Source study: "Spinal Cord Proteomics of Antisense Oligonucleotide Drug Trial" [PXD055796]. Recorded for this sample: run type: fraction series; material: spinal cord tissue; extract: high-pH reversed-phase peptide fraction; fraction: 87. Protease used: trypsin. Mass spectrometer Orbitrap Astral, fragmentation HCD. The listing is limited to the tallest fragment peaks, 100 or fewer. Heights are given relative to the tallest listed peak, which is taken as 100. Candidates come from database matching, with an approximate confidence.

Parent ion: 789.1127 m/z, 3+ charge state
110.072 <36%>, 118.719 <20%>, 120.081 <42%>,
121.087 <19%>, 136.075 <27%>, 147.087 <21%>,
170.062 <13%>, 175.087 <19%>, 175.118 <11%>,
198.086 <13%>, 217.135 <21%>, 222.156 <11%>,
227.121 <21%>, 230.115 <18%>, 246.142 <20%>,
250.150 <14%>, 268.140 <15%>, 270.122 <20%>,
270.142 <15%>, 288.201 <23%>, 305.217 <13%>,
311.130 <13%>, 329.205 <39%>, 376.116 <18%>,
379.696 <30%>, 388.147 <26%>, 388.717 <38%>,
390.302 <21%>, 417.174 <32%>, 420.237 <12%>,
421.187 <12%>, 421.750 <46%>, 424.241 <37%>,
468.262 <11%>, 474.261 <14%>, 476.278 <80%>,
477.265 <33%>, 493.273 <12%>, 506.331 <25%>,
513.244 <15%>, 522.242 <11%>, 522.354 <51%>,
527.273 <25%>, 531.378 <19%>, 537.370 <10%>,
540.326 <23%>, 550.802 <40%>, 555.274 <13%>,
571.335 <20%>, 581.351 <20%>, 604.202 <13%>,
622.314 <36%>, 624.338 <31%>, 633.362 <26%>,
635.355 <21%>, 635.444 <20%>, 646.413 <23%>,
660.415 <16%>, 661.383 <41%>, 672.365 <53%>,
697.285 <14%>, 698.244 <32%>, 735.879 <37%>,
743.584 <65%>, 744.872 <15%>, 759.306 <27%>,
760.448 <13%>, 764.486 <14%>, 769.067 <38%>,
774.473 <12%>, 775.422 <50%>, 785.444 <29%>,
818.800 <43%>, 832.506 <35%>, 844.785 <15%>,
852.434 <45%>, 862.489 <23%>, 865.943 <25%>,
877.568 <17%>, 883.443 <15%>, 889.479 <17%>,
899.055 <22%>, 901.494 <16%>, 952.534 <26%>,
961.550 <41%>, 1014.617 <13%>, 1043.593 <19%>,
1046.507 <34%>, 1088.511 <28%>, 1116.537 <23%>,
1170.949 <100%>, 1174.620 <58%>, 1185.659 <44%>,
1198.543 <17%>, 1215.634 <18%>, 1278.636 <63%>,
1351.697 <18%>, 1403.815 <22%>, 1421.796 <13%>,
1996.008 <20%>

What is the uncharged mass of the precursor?
2364.316 Da; that is (m/z − 1.00728) times 3.

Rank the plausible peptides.
[TMTpro]-LLDSVEQDFHLEIAK[TMTpro]
Conf.: very strong

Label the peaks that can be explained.
110.072	imm(H)
120.081	imm(F)
390.302	a1
522.354	y2
531.378	b2
581.351	y7++
635.444	y3
646.413	b3
735.879	b10-H2O++
744.872	b10++
764.486	y4
832.506	b5
865.943	b12++
877.568	y5
961.550	b6
1014.617	y6
1351.697	b9

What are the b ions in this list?
b2, b3, b5, b6, b9, b10 and b12.

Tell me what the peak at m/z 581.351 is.
m/z 581.351, ion y7++, the last 7 residues (FHLEIAK), charge 2+.